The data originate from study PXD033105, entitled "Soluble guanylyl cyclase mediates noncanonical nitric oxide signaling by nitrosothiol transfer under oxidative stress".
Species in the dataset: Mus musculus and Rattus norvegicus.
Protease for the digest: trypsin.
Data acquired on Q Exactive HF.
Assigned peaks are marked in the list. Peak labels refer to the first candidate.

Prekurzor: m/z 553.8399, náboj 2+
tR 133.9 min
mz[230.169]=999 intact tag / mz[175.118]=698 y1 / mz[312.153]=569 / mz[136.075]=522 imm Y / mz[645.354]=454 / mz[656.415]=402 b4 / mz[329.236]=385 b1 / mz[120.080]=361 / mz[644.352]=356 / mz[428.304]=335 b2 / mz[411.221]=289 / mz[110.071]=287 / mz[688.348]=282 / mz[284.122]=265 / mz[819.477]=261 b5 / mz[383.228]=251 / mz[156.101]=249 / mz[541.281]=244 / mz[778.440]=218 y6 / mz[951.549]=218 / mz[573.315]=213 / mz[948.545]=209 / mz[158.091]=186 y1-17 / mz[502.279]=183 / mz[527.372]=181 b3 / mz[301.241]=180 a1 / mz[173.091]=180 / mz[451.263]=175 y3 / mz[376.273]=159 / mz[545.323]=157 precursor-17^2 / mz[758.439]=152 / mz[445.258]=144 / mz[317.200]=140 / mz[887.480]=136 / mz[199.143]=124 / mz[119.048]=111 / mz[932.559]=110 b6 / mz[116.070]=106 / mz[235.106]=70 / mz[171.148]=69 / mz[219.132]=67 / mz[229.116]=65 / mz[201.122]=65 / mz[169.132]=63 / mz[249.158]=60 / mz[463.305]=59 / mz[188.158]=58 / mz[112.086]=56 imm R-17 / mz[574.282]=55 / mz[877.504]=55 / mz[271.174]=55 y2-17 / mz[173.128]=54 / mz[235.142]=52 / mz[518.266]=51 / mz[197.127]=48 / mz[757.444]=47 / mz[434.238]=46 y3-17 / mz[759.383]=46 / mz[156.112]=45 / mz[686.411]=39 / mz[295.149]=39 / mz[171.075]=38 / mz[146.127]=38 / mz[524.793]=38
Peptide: (tmt)-VVVEYLR
Estimated confidence: very strong, 99%
Modifications: a TMT 6/10/11-plex tag on the N-terminus
Monoisotopic mass: 1105.6698 Da
Backbone bonds with an ion: 6 of 6
Observed mass: 1105.665 Da
Order taken from the database: none